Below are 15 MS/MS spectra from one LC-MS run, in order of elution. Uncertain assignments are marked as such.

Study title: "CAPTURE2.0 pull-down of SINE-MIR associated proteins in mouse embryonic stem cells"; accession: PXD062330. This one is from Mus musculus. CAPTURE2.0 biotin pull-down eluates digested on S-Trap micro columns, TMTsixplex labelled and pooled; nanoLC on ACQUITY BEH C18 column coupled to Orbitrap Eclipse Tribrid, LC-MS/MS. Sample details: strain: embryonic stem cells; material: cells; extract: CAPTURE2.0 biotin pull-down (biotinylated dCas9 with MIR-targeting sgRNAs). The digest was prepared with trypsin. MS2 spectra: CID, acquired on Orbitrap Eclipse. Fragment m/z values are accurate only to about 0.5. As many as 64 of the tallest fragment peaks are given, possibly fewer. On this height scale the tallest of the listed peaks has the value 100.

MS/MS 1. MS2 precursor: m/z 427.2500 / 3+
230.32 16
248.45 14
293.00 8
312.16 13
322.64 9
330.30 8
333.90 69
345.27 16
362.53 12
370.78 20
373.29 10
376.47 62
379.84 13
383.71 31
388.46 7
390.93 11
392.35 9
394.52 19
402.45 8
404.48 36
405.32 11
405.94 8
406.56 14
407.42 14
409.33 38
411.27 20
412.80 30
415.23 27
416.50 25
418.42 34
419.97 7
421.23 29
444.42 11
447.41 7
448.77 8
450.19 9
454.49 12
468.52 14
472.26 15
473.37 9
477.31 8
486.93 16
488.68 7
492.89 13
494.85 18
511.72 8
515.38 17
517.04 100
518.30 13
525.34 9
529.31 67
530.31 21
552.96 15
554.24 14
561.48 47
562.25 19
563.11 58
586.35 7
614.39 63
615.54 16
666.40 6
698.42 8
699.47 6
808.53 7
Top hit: (tmt)-N(deam)GLVHGVTPR - strong, 95%
Calculated monoisotopic mass: 1278.7247 Da | Share of listed intensity explained: 34% | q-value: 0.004
Labelled peaks: 373.29: y3 +TPR, 472.26: y4 +V, 529.31: y5 +G, 666.40: y6 +H, 333.90: y6^2, 383.71: y7^2 +V, 468.52: y9^2 +GL, 345.27: b1 +(tmt)-N(deam), 402.45: b2 +G, 515.38: b3 +L, 614.39: b4 +V, 376.47: b5^2 +H, 808.53: b6 +G, 454.49: b7^2 +V, 586.35: a4, 530.31: y5 iso1, 615.54: b4 iso1

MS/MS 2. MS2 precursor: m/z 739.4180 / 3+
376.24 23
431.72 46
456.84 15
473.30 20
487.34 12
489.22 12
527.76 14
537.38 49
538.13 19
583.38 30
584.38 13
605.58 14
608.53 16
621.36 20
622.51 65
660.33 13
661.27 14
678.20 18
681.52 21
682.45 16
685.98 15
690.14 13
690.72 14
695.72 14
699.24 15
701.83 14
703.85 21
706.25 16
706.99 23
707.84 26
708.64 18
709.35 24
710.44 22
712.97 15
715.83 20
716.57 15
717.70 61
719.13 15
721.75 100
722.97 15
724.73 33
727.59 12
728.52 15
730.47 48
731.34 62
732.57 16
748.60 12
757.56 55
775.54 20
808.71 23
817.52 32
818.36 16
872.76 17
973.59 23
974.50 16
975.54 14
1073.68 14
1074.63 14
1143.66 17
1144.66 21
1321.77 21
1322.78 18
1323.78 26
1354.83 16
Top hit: (tmt)-K(tmt)C(cam)N(deam)GQPVPFQQPK(tmt) - strong, 90%
Calculated monoisotopic mass: 2215.2392 Da | Share of listed intensity explained: 26% | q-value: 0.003
Labelled peaks: 376.24: y1 +K(tmt), 473.30: y2 +P, 973.59: y6, 487.34: y6^2, 1354.83: y10, 678.20: y10^2, 431.72: b3^2 +(tmt)-K(tmt)C(cam)N(deam), 1144.66: b6 +GQP, 622.51: b7^2 +V, 808.71: b10^2 +PFQ, 872.76: b11^2 +Q, 583.38: y3-H2O, 730.47: b2-NH3, 584.38: y3-H2O iso1, 974.50: y6 iso1

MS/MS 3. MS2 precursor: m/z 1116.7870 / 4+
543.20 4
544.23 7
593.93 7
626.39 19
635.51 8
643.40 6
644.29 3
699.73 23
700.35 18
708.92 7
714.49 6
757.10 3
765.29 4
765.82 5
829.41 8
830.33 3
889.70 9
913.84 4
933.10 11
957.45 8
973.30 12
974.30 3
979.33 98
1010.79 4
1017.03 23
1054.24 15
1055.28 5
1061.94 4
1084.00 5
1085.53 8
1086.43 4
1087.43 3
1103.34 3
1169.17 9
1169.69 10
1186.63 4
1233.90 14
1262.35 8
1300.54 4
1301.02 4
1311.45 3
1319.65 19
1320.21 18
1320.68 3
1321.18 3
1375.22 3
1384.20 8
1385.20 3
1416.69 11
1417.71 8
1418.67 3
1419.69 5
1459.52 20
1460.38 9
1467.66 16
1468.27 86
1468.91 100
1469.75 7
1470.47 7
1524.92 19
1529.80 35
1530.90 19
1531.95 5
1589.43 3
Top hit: (tmt)-QADVADQQTTELPAEN(deam)GETENQSPASEEEK(tmt)EAK(tmt)SD - moderate, 80%; alternatively (tmt)-QADVADQQTTELPAENGETEN(deam)QSPASEEEK(tmt)EAK(tmt)SD - very weak, 5%
The site of the modification is ambiguous.
Labelled peaks, taking the likeliest candidate: 889.70: y12^2, 933.10: y13^2 +S, 1169.17: y17^2, 1233.90: y18^2 +E, 1262.35: y19^2 +G, 1319.65: y20^2 +N(deam), 1468.27: y23^2 +PAE, 979.33: y23^3, 1524.92: y24^2 +L, 1017.03: y24^3, 1589.43: y25^2 +E, 544.23: b3 +(tmt)-QAD, 643.40: b4 +V, 714.49: b5 +A, 829.41: b6 +D, 957.45: b7 +Q, 1085.53: b8 +Q, 1186.63: b9 +T, 1416.69: b11 +TE, 1529.80: b12 +L, 1300.54: b22^2, 626.39: b4-NH3, 1054.24: y15^2 or y25-H2O^3, 644.29: b4 iso1, 830.33: b6 iso1, 1086.43: b8 iso1, 1417.71: b11 iso1, 1530.90: b12 iso1

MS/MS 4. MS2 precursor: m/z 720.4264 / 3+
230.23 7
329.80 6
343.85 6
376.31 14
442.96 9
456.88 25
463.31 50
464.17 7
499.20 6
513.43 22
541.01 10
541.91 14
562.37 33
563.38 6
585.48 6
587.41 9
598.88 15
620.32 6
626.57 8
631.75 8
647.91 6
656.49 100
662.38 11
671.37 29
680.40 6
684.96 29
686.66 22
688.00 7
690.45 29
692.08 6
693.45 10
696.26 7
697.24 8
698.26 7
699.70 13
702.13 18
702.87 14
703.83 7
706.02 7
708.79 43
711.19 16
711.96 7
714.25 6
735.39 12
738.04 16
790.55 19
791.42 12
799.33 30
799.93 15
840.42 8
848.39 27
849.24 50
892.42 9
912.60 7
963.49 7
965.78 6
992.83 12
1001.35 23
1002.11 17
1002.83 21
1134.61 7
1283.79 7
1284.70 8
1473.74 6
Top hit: (tmt)-K(tmt)VPEIGNN(deam)GTQVSK(tmt) - very strong, 99%
Calculated monoisotopic mass: 2158.2566 Da | Share of listed intensity explained: 54% | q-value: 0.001
Labelled peaks: 376.31: y1 +K(tmt), 463.31: y2 +S, 562.37: y3 +V, 690.45: y4 +Q, 848.39: y6 +GT, 963.49: y7 +N(deam), 1134.61: y9 +GN, 1473.74: y12 +PEI, 587.41: b1 +(tmt)-K(tmt), 343.85: b2^2 +V, 912.60: b4 +PE, 456.88: b4^2, 513.43: b5^2 +I, 541.91: b6^2 +G, 598.88: b7^2 +N, 656.49: b8^2 +N(deam), 684.96: b9^2 +G, 735.39: b10^2 +T, 799.33: b11^2 +Q, 849.24: b12^2 +V, 892.42: b13^2 +S, 790.55: b11-H2O^2, 464.17: y2 iso1, 563.38: y3 iso1

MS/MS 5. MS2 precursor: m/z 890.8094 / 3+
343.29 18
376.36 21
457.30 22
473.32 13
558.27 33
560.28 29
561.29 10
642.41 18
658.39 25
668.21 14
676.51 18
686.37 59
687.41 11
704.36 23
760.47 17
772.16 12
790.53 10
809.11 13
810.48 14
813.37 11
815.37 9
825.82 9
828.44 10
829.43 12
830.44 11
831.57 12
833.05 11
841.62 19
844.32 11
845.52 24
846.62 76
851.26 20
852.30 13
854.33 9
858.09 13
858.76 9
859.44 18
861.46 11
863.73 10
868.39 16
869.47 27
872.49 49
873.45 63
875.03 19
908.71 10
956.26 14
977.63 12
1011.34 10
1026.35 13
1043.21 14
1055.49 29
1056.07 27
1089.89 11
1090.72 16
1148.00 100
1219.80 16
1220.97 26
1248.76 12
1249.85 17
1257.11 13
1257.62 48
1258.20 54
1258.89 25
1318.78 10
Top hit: (tmt)-SQDAESYQNVVELK(tmt)EDK(tmt) via the M+1 peak - moderate, 65%; alternatively (tmt)-SQDAESYQN(deam)VVELK(tmt)EDK(tmt) - very weak, 15%
Labelled peaks, taking the likeliest candidate: 376.36: y1 +K(tmt), 977.63: y4 +K(tmt)ED, 1090.72: y5 +L, 1219.80: y6 +E, 1318.78: y7 +V, 1055.49: y14^2, 704.36: y14^3, 560.28: b3 +(tmt)-SQD, 760.47: b5 +AE, 676.51: b10^2, 790.53: b12^2 +VE, 846.62: b13^2 +L, 1148.00: b16^2 +K(tmt)ED, 829.43: b6-H2O, 473.32: y2-H2O or y8^3, 561.29: b3 iso1

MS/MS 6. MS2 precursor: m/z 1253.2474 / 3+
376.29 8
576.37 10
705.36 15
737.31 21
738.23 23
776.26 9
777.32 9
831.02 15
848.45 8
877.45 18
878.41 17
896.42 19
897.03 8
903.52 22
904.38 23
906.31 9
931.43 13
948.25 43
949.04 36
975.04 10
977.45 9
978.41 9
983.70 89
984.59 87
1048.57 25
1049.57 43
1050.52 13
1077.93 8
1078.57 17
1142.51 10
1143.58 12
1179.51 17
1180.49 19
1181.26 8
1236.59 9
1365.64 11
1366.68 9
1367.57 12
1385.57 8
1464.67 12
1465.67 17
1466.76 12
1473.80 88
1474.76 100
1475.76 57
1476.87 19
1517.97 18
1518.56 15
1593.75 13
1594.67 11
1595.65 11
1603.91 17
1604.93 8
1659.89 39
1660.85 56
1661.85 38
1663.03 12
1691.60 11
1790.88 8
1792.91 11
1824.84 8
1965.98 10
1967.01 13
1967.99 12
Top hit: (tmt)-GEMETEAAMGEVETEAAMGEPEQEITAEEAK(tmt) via the M+2 peak - very strong, 99%
Calculated monoisotopic mass: 3754.7153 Da | Share of listed intensity explained: 47%
Labelled peaks: 376.29: y1 +K(tmt), 576.37: y3 +EA, 705.36: y4 +E, 877.45: y6 +TA, 1473.80: y11, 1659.89: y13 +GE, 1790.88: y14 +M, 896.42: y14^2, 931.43: y15^2 +A, 777.32: b5, 906.31: b6 +E, 977.45: b7 +A, 1048.57: b8 +A, 1179.51: b9 +M, 1236.59: b10 +G, 1365.64: b11 +E, 1464.67: b12 +V, 1593.75: b13 +E, 948.25: b16^2 +TEA, 1965.98: b17 +A, 983.70: b17^2, 1077.93: b19^2 +MG, 903.52: b15-H2O^2, 1366.68: b11 iso1, 1474.76: y11 iso1, 1594.67: b13 iso1, 1967.01: b17 iso1

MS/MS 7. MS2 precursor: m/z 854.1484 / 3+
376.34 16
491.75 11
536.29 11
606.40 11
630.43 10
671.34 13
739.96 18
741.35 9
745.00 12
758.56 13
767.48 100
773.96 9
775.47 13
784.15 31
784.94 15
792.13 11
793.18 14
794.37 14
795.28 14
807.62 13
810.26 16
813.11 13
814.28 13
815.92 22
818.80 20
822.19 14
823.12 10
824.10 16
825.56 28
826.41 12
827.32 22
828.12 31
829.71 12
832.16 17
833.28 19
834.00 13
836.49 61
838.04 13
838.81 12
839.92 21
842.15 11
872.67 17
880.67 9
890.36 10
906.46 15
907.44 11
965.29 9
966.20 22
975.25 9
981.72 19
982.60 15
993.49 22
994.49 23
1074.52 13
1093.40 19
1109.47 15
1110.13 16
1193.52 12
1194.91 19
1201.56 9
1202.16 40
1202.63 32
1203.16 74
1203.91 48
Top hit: (tmt)-LASEYLSPEEMVTFK(tmt)K(tmt) via the M+1 peak - very strong, 99%
Calculated monoisotopic mass: 2558.4274 Da | Share of listed intensity explained: 12% | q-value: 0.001
Labelled peaks: 376.34: y1 +K(tmt), 880.67: y3 +FK(tmt), 981.72: y4 +T, 784.15: y9^2, 1109.47: y15^2, 630.43: b4, 906.46: b6 +YL, 993.49: b7 +S, 982.60: y4 iso1

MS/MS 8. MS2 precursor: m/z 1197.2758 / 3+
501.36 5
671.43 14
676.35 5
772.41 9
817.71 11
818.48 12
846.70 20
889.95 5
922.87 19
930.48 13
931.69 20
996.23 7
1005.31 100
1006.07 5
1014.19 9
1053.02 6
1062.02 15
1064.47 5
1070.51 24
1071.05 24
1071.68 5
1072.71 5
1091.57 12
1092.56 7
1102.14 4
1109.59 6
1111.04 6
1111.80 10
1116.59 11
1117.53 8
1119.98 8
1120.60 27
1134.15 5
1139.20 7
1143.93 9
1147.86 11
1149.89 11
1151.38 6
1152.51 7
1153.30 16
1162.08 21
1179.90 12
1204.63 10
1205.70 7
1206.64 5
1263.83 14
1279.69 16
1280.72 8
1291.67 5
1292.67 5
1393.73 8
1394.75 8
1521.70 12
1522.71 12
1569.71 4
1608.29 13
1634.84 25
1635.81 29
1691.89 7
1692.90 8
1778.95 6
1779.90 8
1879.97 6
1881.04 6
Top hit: (tmt)-VGLFAVC(cam)DIPAGTELTFNYNLDC(cam)LGNEK(tmt) via the M+1 peak - weak, 55%
Labelled peaks: 676.35: y4, 1064.47: y7 +DC(cam)L, 1291.67: y9 +NL, 1091.57: b8, 1204.63: b9 +I, 1149.89: b19^2, 772.41: y5-NH3, 1092.56: b8 iso1, 1205.70: b9 iso1, 1292.67: y9 iso1

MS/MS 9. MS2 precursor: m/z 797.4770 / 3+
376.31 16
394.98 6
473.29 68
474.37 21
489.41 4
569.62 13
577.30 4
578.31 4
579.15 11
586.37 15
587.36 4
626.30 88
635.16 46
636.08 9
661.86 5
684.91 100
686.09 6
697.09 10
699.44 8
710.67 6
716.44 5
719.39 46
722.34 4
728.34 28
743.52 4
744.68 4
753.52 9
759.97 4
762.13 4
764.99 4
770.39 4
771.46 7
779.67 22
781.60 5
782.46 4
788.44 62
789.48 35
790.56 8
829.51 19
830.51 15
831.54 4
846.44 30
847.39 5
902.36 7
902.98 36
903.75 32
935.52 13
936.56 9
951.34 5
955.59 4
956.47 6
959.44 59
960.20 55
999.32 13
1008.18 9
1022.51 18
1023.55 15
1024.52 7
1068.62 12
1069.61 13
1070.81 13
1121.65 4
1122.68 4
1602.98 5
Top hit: (tmt)-LPLYLPQTLVSFPDSIK(tmt) via the M+1 peak - moderate, 75%; alternatively (tmt)-LPLYLPQ(deam)TLVSFPDSIK(tmt) - very weak, 15%
Either deamidation, or the instrument picked a heavier isotope.
Labelled peaks, taking the likeliest candidate: 376.31: y1 +K(tmt), 489.41: y2 +I, 788.44: y5 +PDS, 935.52: y6 +F, 1022.51: y7 +S, 1121.65: y8 +V, 716.44: b4, 829.51: b5 +L, 578.31: b8^2 +PQT, 635.16: b9^2 +L, 684.91: b10^2 +V, 728.34: b11^2 +S, 770.39: y5-H2O, 771.46: y5-NH3, 699.44: b4-NH3, 569.62: b8-H2O^2, 789.48: y5 iso1, 936.56: y6 iso1, 1023.55: y7 iso1

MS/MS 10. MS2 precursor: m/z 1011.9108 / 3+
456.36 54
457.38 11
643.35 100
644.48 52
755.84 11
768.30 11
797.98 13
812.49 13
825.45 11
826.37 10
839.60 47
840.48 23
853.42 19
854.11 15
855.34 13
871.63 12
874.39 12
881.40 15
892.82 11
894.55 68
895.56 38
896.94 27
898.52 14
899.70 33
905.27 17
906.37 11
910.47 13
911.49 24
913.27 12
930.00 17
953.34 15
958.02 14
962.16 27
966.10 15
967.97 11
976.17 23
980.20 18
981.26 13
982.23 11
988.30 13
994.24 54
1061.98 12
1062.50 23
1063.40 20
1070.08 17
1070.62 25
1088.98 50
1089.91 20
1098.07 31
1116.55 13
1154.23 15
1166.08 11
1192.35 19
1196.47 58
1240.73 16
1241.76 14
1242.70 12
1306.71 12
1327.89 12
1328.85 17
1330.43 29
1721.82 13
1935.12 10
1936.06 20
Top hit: (tmt)-IIPPQ(deam)PMEGLGFLDALNSAPVPGIK(tmt) - weak, 60%; alternatively (tmt)-IIPPQPMEGLGFLDALNSAPVPGIK(tmt) via the M+1 peak - very weak, 10%
Either deamidation, or the instrument picked a heavier isotope.
Labelled peaks, taking the likeliest candidate: 643.35: y4, 839.60: y6 +PV, 910.47: y7 +A, 456.36: b2 +(tmt)-II, 1306.71: b10, 755.84: b12^2 +GF, 812.49: b13^2 +L, 962.16: b16^2 +DAL, 1062.50: b18^2 +NS, 1098.07: b19^2 +A, 1196.47: b21^2 +PV, 1070.62: y19-H2O^2, 953.34: b16-H2O^2, 1088.98: b19-H2O^2, 457.38: b2 iso1, 644.48: y4 iso1, 840.48: y6 iso1

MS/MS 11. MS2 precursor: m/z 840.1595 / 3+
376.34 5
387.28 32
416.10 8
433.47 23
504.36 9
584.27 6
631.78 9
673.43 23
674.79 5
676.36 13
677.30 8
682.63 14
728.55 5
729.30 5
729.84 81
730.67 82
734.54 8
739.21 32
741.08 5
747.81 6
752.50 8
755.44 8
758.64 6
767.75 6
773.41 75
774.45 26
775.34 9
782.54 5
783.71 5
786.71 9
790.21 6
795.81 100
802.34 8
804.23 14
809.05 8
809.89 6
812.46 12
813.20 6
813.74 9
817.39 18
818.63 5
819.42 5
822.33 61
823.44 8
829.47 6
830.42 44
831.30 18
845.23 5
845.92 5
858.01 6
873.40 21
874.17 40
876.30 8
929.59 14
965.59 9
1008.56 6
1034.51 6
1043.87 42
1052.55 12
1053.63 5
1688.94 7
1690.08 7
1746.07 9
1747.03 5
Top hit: (tmt)-QIISFFSPLTILVGPN(deam)GAGK(tmt) - strong, 95%
Calculated monoisotopic mass: 2517.4612 Da | Share of listed intensity explained: 63% | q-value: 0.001
Labelled peaks: 376.34: y1 +K(tmt), 433.47: y2 +G, 504.36: y3 +A, 676.36: y5 +N(deam)G, 773.41: y6 +P, 387.28: y6^2, 830.42: y7 +G, 929.59: y8 +V, 584.27: b3 +(tmt)-QII, 965.59: b6 +SFF, 1052.55: b7 +S, 631.78: b9^2 +PL, 682.63: b10^2 +T, 739.21: b11^2 +I, 795.81: b12^2 +L, 1688.94: b13 +V, 845.23: b13^2, 1746.07: b14 +G, 873.40: b14^2, 1008.56: b17^2 +PN(deam)G, 1043.87: b18^2 +A, 755.44: y6-H2O, 812.46: y7-H2O, 673.43: b10-H2O^2, 729.84: b11-H2O^2, 786.71: b12-H2O^2, 774.45: y6 iso1, 831.30: y7 iso1, 1053.63: b7 iso1, 1690.08: b13 iso1, 1747.03: b14 iso1

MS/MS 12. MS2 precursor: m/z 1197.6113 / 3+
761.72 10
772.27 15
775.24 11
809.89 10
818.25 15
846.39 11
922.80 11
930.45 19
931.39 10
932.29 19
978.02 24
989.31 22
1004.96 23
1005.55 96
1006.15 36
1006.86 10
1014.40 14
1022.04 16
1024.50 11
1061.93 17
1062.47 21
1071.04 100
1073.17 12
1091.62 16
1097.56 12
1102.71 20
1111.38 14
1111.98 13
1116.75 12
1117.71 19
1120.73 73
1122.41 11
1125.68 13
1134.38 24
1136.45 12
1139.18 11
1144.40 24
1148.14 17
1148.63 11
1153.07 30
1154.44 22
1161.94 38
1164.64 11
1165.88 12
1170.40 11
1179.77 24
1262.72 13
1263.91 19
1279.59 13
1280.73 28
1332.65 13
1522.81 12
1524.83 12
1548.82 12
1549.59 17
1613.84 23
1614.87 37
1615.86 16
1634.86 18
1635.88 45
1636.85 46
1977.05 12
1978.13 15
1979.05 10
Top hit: (tmt)-IGEGMLADFVSQASPMIPAIVVSC(cam)VNEIEQR via the M+1 peak - weak, 60%
Labelled peaks: 1134.38: y9, 1332.65: y11 +VV, 1613.84: y14 +PAI, 978.02: y17^2 +PMI, 1164.64: y21^2, 1262.72: b10, 1548.82: b13 +SQA, 1635.88: b14 +S, 1977.05: b17 +PMI, 989.31: b17^2, 1073.17: b19^2 +PA, 1120.73: b20-H2O^2 or y20^2, 1636.85: b14 iso1, 1978.13: b17 iso1

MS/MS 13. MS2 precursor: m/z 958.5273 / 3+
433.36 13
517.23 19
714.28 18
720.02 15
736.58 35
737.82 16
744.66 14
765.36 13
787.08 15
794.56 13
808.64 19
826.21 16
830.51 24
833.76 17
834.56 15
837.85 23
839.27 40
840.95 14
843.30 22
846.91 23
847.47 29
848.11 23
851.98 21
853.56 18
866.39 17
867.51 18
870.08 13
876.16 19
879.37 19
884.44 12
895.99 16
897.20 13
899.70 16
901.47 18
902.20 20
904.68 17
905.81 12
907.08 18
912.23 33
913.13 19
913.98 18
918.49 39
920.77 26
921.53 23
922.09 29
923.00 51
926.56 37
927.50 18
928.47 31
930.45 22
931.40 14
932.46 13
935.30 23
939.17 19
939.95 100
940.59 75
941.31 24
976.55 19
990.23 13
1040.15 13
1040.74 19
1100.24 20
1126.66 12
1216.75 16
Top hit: (tmt)-TAQAIEPYITNFFNQVLM(ox)LGK(tmt) via the M+1 peak - very weak, 25%
Labelled peaks: 433.36: y2 +GK(tmt), 940.59: b7, 1216.75: b9 +YI, 920.77: b14^2

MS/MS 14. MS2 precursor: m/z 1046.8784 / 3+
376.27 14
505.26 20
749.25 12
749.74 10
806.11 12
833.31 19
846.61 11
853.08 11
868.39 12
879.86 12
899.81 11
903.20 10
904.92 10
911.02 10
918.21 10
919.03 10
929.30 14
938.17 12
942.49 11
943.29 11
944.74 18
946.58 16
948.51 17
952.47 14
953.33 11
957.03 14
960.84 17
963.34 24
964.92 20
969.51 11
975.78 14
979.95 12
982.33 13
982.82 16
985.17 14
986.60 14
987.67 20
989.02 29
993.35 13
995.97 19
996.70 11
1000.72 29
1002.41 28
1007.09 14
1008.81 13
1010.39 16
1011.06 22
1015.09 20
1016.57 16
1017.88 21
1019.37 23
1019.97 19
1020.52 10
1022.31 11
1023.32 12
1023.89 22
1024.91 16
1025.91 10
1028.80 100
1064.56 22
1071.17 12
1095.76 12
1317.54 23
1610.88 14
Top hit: (tmt)-DPSLVVTGEALDALFDVFADGEAAEK(tmt) via the M+1 peak - weak, 60%
Labelled peaks: 376.27: y1 +K(tmt), 505.26: y2 +E, 833.31: y6, 948.51: y7 +D, 1019.37: y8 +A, 749.25: b13^2, 1610.88: b14 +L, 806.11: b14^2, 986.60: b17^2 +FDV, 1095.76: b19^2 +FA, 1002.41: y8-NH3

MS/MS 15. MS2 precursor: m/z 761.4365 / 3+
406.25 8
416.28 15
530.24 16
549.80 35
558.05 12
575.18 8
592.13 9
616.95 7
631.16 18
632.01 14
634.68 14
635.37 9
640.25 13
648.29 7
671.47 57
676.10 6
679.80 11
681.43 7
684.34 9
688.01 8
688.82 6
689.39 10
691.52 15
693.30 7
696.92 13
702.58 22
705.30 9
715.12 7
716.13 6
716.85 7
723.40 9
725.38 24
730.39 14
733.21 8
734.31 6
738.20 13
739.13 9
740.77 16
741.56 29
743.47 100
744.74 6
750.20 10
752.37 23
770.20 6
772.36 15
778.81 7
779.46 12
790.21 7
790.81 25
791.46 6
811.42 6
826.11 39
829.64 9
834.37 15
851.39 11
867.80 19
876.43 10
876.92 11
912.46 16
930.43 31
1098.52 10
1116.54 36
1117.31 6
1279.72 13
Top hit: (tmt)-EILEQLLEAIVVATNPSGR via the M+1 peak - weak, 60%
Labelled peaks: 416.28: y4, 530.24: y5 +N, 631.16: y6 +T, 702.58: y7 +A, 691.52: b10^2, 790.81: b12^2 +VV, 826.11: b13^2 +A, 876.92: b14^2 +T, 684.34: y7-H2O, 867.80: b14-H2O^2